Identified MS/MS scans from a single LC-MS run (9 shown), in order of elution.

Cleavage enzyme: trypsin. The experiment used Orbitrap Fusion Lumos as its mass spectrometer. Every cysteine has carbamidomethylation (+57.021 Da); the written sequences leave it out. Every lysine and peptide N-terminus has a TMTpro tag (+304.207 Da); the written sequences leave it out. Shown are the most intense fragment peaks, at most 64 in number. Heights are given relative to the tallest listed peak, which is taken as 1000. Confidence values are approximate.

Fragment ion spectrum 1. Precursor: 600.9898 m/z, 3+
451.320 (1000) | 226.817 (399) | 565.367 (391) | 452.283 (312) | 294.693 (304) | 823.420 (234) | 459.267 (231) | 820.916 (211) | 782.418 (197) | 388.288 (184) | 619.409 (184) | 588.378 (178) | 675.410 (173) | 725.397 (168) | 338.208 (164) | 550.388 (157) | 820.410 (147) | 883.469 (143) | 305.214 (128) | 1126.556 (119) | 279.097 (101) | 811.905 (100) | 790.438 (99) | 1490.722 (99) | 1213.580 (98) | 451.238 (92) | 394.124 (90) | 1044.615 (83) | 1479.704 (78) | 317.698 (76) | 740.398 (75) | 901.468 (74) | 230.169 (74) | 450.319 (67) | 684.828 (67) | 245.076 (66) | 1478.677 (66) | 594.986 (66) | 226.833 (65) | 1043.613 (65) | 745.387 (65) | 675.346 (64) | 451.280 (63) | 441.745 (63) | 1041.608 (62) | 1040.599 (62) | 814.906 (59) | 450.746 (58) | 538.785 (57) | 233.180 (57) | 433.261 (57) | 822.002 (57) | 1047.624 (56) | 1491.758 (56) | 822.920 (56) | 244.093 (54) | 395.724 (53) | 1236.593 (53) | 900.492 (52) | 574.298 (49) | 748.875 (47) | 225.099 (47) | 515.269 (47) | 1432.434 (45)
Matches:
1. FICGTQDSHK | 99%
Theoretical neutral mass: 1799.9485 Da
Error: -0.5 ppm
Share of listed intensity explained: 52%
Bonds covered: 9 of 9
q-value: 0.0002
Order taken from the database: none
Fragment assignments: 225.099 -> internal SH, 244.093 -> internal QD, 294.693 -> y(2)^2, 305.214 -> intact tag, 338.208 -> y(3)^2, 395.724 -> y(4)^2, 450.746 -> y(5)-18^2, 451.238 -> y(5)-17^2, 451.320 -> y(1), 452.283 -> b(1), 538.785 -> y(7)^2, 565.367 -> b(2), 588.378 -> y(2), 594.986 -> precursor-18^3, 675.346 -> y(9)^2, 675.410 -> y(3), 725.397 -> b(3), 782.418 -> b(4), 790.438 -> y(4), 883.469 -> b(5), 900.492 -> y(5)-18, 901.468 -> y(5)-17, 1126.556 -> b(7), 1213.580 -> b(8), 1236.593 -> y(8)

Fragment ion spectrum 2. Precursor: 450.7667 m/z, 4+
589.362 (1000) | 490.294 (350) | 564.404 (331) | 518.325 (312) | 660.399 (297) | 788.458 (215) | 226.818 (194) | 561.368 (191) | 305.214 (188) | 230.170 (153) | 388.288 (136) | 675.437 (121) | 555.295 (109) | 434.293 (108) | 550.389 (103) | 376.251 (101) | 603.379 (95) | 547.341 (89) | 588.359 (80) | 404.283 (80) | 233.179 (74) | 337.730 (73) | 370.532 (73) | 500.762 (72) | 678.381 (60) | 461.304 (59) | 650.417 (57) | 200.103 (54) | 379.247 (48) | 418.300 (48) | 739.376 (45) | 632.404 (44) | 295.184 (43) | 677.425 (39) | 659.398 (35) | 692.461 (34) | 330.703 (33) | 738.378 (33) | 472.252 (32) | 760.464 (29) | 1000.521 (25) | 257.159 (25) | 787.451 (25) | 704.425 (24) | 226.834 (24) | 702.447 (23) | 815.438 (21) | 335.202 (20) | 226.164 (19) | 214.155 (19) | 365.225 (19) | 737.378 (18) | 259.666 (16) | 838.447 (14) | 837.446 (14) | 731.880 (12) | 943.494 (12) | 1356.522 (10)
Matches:
1. LEMHQGHLVK | 90%
Theoretical neutral mass: 1799.0373 Da
Error: +0.2 ppm
Share of listed intensity explained: 14%
Bonds covered: 8 of 9
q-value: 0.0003
Order taken from the database: H7-L8
Fragment assignments: 226.164 -> y(1)^2, 305.214 -> intact tag, 418.300 -> b(1), 434.293 -> y(1)-17, 472.252 -> b(5)^2, 500.762 -> b(6)^2, 547.341 -> b(2), 550.389 -> y(2), 678.381 -> b(3), 815.438 -> b(4), 943.494 -> b(5), 1000.521 -> b(6)
Another precursor seems to contribute: VGGAAQIK (3+, m/z 451.29): 461.304 -> b(2), 518.325 -> b(3), 564.404 -> y(2), 589.362 -> b(4), 660.399 -> b(5), 692.461 -> y(3), 788.458 -> b(6)

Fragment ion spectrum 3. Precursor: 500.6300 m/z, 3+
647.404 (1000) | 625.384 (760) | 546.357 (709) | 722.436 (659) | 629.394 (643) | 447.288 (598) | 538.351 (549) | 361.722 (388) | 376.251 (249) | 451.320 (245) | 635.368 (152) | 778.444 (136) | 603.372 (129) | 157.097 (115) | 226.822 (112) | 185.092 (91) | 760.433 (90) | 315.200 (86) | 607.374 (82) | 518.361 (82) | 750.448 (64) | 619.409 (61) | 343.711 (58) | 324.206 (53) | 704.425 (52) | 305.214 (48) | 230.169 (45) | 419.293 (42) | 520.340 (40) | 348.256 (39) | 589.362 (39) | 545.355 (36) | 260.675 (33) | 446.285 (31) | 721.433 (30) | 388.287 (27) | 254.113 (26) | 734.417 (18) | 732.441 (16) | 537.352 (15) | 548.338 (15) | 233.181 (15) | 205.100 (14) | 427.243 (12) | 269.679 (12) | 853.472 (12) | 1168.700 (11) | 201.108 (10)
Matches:
1. AAVTMPSSK | 99%
Theoretical neutral mass: 1498.8674 Da
Error: +0.5 ppm
Share of listed intensity explained: 88%
Bonds covered: 8 of 8
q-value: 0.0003
Order taken from the database: none
Fragment assignments: 157.097 -> internal PS-28, 185.092 -> internal PS, 260.675 -> y(2)-18^2, 269.679 -> y(2)^2, 305.214 -> intact tag, 348.256 -> a(1), 361.722 -> y(4)^2, 376.251 -> b(1), 419.293 -> a(2), 427.243 -> y(5)^2, 447.288 -> b(2), 451.320 -> y(1), 518.361 -> a(3), 520.340 -> y(2)-18, 538.351 -> y(2), 546.357 -> b(3), 607.374 -> y(3)-18, 619.409 -> a(4), 625.384 -> y(3), 629.394 -> b(4)-18, 647.404 -> b(4), 704.425 -> y(4)-18, 722.436 -> y(4), 750.448 -> a(5), 760.433 -> b(5)-18, 778.444 -> b(5), 853.472 -> y(5)

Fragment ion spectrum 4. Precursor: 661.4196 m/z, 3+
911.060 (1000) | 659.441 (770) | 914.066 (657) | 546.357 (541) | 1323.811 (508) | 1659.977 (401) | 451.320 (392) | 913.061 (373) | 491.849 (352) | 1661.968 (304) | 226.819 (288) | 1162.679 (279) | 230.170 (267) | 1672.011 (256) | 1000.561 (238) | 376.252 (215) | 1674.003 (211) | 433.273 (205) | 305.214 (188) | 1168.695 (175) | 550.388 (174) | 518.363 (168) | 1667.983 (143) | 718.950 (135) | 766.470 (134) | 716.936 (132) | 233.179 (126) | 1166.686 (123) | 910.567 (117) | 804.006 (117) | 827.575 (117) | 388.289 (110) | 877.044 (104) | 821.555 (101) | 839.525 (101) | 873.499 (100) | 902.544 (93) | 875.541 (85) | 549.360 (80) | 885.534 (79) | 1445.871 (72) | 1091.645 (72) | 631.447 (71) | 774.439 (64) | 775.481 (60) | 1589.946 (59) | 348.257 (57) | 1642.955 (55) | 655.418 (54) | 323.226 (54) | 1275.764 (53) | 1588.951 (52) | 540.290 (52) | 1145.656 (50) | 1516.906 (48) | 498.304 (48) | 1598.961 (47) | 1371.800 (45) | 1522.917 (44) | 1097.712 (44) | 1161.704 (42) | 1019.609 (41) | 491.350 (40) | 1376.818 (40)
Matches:
1. AGLLPEDKVK | 99%
Theoretical neutral mass: 1981.2393 Da
Error: -1.2 ppm
Share of listed intensity explained: 42%
Bonds covered: 8 of 9
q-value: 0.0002
Order taken from the database: P5-E6
Fragment assignments: 305.214 -> intact tag, 348.257 -> a(1), 376.252 -> b(1), 433.273 -> b(2), 451.320 -> y(1), 491.849 -> y(3)^2, 518.363 -> a(3), 546.357 -> b(3), 549.360 -> y(4)^2, 550.388 -> y(2), 631.447 -> a(4), 655.418 -> precursor-18^3, 659.441 -> b(4), 716.936 -> b(8)^2, 718.950 -> y(7)^2, 766.470 -> b(9)^2, 804.006 -> y(9)^2, 873.499 -> internal PEDKV, 885.534 -> b(6), 1000.561 -> b(7), 1097.712 -> y(4), 1323.811 -> y(6)

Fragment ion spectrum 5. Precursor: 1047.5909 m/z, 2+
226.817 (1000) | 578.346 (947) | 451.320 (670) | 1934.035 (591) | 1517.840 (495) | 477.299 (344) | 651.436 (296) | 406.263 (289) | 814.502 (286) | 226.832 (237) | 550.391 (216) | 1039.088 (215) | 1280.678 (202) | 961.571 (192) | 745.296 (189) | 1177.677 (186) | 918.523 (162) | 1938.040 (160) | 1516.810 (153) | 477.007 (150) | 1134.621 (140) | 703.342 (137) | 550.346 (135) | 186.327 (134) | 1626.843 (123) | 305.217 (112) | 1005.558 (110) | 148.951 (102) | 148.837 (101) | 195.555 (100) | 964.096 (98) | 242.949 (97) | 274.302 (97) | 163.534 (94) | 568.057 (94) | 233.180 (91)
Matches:
1. TATPATASQFYTVK | 99%
Theoretical neutral mass: 2093.1654 Da
Error: +0.9 ppm
Share of listed intensity explained: 49%
Bonds covered: 10 of 13
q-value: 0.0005
Order taken from the database: P4-A7
Fragment assignments: 305.217 -> intact tag, 406.263 -> b(1), 451.320 -> y(1), 477.299 -> b(2), 550.346 -> a(3), 550.391 -> y(2), 578.346 -> b(3), 651.436 -> y(3), 814.502 -> y(4), 918.523 -> b(7), 961.571 -> y(5), 1005.558 -> b(8), 1039.088 -> precursor-17^2, 1280.678 -> b(10), 1626.843 -> b(13)-17

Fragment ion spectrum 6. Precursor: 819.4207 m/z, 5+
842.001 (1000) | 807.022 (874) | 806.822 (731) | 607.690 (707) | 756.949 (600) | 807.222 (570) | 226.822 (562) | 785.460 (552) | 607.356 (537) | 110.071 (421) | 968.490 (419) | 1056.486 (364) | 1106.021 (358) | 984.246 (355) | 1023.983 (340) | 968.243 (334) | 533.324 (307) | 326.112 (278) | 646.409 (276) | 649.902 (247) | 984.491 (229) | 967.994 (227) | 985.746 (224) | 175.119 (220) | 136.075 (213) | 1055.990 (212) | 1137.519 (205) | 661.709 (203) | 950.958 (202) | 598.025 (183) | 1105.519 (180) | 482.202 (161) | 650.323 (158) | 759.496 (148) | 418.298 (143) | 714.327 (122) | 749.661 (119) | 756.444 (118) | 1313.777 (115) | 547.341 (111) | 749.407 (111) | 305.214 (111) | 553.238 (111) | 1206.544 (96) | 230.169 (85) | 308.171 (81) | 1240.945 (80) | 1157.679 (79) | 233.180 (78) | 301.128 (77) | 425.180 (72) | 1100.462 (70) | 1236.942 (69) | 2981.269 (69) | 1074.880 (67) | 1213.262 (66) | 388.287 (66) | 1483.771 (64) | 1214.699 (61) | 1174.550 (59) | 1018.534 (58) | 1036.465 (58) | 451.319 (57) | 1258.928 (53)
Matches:
1. LDLYGKVDGLHYFSDNKDVDGDQTYM(ox)R | 90%
Theoretical neutral mass: 4092.0720 Da
Error: -1.2 ppm
Share of listed intensity explained: 52%
Bonds covered: 12 of 26
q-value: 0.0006
Order taken from the database: Y4-K6, V7-D8, F13-D18, V19-D22, Q23-M26
Fragment assignments: 110.071 -> imm H, 136.075 -> imm Y, 175.119 -> y(1), 305.214 -> intact tag, 308.171 -> internal GLH, 418.298 -> b(1), 533.324 -> b(2), 607.356 -> b(11)^3, 607.690 -> b(11)^3 M+1, 646.409 -> b(3), 649.902 -> b(6)^2, 650.323 -> y(5)-64, 661.709 -> b(12)^3, 714.327 -> y(5), 749.407 -> internal SDNK, 756.949 -> b(8)^2, 785.460 -> b(9)^2, 842.001 -> b(10)^2, 1023.983 -> y(15)-64^2, 1036.465 -> y(9)-64, 1055.990 -> y(15)^2, 1056.486 -> y(15)^2 M+1, 1100.462 -> y(9), 1105.519 -> y(16)-64^2, 1106.021 -> y(16)-64^2 M+1, 1137.519 -> y(16)^2

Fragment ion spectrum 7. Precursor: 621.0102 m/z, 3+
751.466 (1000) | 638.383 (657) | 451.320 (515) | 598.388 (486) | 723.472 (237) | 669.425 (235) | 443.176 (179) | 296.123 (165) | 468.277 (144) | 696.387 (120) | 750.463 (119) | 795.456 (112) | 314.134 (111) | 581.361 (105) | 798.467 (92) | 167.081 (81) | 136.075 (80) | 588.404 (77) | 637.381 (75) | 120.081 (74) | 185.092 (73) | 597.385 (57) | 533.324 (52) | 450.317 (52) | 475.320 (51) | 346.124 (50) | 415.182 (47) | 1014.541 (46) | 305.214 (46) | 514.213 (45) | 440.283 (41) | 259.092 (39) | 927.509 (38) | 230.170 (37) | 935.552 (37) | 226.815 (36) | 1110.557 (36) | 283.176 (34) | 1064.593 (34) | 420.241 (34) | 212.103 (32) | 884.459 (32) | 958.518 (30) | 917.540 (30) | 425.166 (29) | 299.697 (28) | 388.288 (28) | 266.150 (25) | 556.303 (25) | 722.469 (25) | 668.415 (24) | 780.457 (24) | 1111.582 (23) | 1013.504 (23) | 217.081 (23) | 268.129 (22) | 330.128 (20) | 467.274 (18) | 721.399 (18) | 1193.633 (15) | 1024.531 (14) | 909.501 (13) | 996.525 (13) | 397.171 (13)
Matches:
1. AVLYPEYVQTFAR | 95%
Theoretical neutral mass: 1860.0106 Da
Error: -1.0 ppm
Share of listed intensity explained: 27%
Bonds covered: 6 of 12
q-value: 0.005
Order taken from the database: A1-V2, V8-R13
Fragment assignments: 120.081 -> imm F, 136.075 -> imm Y, 305.214 -> intact tag, 475.320 -> b(2), 588.404 -> b(3), 721.399 -> y(6), 723.472 -> a(4), 751.466 -> b(4), 884.459 -> y(7), 1013.504 -> y(8), 1110.557 -> y(9)
Another precursor seems to contribute: YLGLPSEEAFK (3+, m/z 621.36): 451.320 -> y(1), 581.361 -> b(2), 598.388 -> y(2), 638.383 -> b(3), 669.425 -> y(3), 798.467 -> y(4), 927.509 -> y(5), 935.552 -> b(6), 1014.541 -> y(6), 1064.593 -> b(7), 1193.633 -> b(8)

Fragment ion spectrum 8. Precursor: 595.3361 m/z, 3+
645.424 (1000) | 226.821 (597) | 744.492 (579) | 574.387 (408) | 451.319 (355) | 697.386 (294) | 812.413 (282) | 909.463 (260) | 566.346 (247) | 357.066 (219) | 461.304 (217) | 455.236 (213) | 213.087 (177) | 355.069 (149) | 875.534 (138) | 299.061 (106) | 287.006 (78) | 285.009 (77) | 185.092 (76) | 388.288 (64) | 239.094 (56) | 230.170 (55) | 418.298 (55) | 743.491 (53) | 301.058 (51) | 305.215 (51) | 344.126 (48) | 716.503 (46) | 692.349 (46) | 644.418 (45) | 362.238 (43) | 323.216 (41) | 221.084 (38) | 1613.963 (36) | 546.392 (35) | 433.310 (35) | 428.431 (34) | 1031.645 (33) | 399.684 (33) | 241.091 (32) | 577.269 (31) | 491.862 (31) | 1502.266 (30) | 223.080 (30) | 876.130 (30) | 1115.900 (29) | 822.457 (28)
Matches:
1. GVLAVMPDMDK | 99%
Theoretical neutral mass: 1782.9869 Da
Error: -0.2 ppm
Share of listed intensity explained: 68%
Bonds covered: 10 of 10
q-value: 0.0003
Order taken from the database: none
Fragment assignments: 185.092 -> internal PD-28, 213.087 -> internal PD, 305.215 -> intact tag, 344.126 -> internal MPD, 362.238 -> b(1), 433.310 -> a(2), 451.319 -> y(1), 455.236 -> y(5)^2, 461.304 -> b(2), 546.392 -> a(3), 566.346 -> y(2), 574.387 -> b(3), 645.424 -> b(4), 697.386 -> y(3), 716.503 -> a(5), 744.492 -> b(5), 812.413 -> y(4), 875.534 -> b(6), 909.463 -> y(5)

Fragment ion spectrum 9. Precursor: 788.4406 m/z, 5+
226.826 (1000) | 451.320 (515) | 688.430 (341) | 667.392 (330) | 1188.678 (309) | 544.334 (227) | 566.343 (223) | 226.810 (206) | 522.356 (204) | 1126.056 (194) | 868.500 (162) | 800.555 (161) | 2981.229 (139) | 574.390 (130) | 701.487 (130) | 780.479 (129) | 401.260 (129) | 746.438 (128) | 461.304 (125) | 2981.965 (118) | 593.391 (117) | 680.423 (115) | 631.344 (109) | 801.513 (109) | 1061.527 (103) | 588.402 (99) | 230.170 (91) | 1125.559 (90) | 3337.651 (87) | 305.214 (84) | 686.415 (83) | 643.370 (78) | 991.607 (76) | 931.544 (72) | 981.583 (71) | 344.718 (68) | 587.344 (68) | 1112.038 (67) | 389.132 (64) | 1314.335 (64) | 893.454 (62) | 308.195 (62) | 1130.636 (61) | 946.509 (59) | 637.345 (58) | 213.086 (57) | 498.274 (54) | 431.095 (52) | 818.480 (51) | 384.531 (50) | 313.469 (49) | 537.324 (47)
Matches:
1. GVLNLQSNMPDTKPGLYEPTSPPIITDK | 90%
Theoretical neutral mass: 3937.1692 Da
Error: -0.7 ppm
Share of listed intensity explained: 34%
Bonds covered: 10 of 27
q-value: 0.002
Order taken from the database: G1-V2, Q6-N8, M9-S21, P22-I24
Fragment assignments: 305.214 -> intact tag, 308.195 -> internal PPI, 451.320 -> y(1), 461.304 -> b(2), 544.334 -> y(7)^2, 566.343 -> y(2), 574.390 -> b(3), 667.392 -> y(3), 688.430 -> b(4), 746.438 -> internal PDTK, 780.479 -> y(4), 801.513 -> b(5), 1130.636 -> b(8)